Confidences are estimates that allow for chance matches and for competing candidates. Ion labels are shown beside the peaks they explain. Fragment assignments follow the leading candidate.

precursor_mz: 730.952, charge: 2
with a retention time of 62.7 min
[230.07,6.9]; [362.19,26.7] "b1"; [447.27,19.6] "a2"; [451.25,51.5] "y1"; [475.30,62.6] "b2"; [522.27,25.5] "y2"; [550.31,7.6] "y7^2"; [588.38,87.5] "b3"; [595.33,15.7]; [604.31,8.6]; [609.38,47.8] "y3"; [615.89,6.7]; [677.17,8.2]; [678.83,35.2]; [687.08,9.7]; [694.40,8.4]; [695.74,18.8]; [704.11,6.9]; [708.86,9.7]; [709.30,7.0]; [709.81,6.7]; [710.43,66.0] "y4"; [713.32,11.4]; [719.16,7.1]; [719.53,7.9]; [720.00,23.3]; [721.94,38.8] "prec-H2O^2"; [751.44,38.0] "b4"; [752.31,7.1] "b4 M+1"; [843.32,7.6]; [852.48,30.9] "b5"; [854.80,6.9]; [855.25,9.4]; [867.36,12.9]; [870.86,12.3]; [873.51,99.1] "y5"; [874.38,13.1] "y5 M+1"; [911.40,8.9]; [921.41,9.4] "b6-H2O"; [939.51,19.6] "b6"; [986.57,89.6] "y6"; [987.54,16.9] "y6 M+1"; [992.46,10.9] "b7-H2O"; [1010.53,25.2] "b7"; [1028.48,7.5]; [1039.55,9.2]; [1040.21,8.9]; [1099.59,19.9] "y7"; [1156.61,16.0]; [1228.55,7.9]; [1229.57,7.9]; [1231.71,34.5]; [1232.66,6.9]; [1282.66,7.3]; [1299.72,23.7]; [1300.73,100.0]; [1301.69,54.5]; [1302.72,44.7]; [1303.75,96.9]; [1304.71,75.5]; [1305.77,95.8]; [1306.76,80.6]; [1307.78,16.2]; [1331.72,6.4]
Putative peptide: (+304.21)-GIIYTSAK(+304.21), 99%
Intensity explained: 46%
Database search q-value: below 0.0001
Precursor neutral mass: 1459.889 Da

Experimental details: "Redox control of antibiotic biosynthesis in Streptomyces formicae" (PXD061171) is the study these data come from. In terms of species, the sample is from Streptomyces formicae. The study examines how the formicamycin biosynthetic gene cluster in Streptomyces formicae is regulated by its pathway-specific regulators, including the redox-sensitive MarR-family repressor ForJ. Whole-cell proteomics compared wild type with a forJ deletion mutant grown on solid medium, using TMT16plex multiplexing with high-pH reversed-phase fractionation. Conditions of this sample: material: whole-cell biomass; medium: SFM agar; time: 5 days growth. Digest: trypsin. Recorded with CID fragmentation (instrument: Orbitrap Eclipse). Expect fragment mass errors of up to 0.5 m/z.